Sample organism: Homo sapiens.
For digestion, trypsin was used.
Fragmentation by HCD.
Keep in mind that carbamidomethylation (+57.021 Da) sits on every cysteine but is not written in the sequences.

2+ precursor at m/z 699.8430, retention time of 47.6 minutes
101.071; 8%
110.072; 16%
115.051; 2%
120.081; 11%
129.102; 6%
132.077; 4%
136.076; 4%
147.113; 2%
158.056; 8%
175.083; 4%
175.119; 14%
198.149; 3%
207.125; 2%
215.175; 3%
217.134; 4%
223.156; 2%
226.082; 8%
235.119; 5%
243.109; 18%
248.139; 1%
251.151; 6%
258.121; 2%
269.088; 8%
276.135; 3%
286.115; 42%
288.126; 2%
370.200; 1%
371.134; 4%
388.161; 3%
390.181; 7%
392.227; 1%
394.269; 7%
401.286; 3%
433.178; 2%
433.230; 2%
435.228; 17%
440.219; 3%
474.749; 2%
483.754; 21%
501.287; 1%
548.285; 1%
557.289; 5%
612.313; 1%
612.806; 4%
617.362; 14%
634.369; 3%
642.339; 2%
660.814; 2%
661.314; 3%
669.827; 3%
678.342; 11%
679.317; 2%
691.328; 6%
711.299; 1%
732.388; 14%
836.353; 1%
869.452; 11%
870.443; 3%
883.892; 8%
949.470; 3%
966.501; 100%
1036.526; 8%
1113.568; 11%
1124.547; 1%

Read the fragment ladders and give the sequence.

The neutral mass of the precursor (m/z 699.8430, 2+) is 1397.671 Da.

Reading the y ions from the C-terminus, with water plus a proton (19.018) as the start:
y1 175.119: +156.101 = R
y3 401.286: +226.167 = a gap consistent with L/I + L/I
y5 617.362: +216.076 = a gap that fits D + T, or E + S (order open)
y6 732.388: +115.026 = D
y7 869.452: +137.064 = H
y8 966.501: +97.049 = P
y9 1113.568: +147.067 = F
The last y ion falls 285.11 short of MH+, which corresponds to a stretch of undetermined residues

b ladder (N-terminus first), start = proton (1.007):
b1 158.056: +157.049 = N with the terminal +43.01
b2 286.115: +128.059 = Q
b3 433.178: +147.063 = F

Partial sequence: [Carbamyl]-NQFPHD[216.076 Da][226.167 Da]R.

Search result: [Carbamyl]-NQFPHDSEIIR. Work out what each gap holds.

The gap of 216.076 is SE, calculated 216.075.
The gap of 226.167 is II, calculated 226.168.
Its calculated mass is 1397.669 Da, and the precursor gives 1397.671.

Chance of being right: 0.99
Assignments:
| m/z | ion |
|---|---|
| 175.119 | y1 |
| 401.286 | y3 |
| 617.362 | y5 |
| 732.388 | y6 |
| 869.452 | y7 |
| 435.228 | y7²⁺ |
| 966.501 | y8 |
| 483.754 | y8²⁺ |
| 1113.568 | y9 |
| 557.289 | y9²⁺ |
| 158.056 | b1 |
| 286.115 | b2 |
| 433.178 | b3 |
| 949.470 | y8-NH3 |
| 474.749 | y8-H2O²⁺ |
| 548.285 | y9-H2O²⁺ |
| 612.313 | y10-H2O²⁺ |
| 612.806 | y10-NH3²⁺ |
| 269.088 | b2-NH3 |
| 258.121 | a2 |
| 691.328 | p-NH3²⁺ |
| 207.125 | internal-PH-CO |
| 235.119 | internal-PH |
| 248.139 | internal-QF-CO |
| 276.135 | internal-QF |
| 101.071 | imm Q |
| 110.072 | imm H |
| 120.081 | imm F |